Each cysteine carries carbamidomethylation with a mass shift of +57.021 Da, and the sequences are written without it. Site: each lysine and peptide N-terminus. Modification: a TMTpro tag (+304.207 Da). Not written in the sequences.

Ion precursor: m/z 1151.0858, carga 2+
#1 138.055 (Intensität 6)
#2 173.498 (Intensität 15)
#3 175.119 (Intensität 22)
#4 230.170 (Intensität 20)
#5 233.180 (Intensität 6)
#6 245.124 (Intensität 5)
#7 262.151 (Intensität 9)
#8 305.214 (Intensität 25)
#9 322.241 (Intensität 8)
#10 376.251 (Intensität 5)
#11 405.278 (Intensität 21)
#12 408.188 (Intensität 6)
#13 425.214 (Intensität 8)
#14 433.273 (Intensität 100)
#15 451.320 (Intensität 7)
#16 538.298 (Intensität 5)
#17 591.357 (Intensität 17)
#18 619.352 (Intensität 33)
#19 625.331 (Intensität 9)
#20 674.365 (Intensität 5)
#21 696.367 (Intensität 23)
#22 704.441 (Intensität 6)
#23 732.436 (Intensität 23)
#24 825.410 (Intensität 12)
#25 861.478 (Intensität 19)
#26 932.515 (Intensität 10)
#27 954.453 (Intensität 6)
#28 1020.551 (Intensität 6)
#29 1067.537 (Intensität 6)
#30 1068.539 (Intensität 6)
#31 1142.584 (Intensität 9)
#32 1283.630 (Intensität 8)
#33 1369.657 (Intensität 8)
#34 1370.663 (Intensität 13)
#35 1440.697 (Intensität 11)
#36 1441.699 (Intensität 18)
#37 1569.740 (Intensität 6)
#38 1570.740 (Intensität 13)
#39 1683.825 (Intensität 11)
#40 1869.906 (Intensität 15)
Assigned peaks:
175.119: y1+
262.151: y2+
425.214: y3+
538.298: y4+
625.331: y5+
696.367: y6+
825.410: y7+
954.453: y8+
1067.537: y9+
1369.657: y12+
1440.697: y13+
1569.740: y14+
433.273: b1+
619.352: b2+
732.436: b3+
861.478: b4+
932.515: b5+
245.124: y2-NH3+
408.188: y3-NH3+
405.278: a1+
591.357: a2+
704.441: a3+
1142.584: precursor-NH3++
305.214: intact tag
1068.539: y9+ M+1
1370.663: y12+ M+1
1441.699: y13+ M+1
Top candidate: QWLEASSQLEEASIYSR [high]
PTMs: only the fixed ones
Elemental formula: C95[13C]7H158N24[15N]2O34
Calculated mass: 2300.1609 Da
Error: -1.7 ppm
Matched intensity: 77%
Bond coverage: 14 of 16
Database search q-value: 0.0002
Measured neutral mass: 2300.157 Da

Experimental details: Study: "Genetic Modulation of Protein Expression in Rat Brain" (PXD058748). The biological source of the sample is Rattus norvegicus. Digest: trypsin. MS/MS on Orbitrap Fusion, fragmentation by HCD.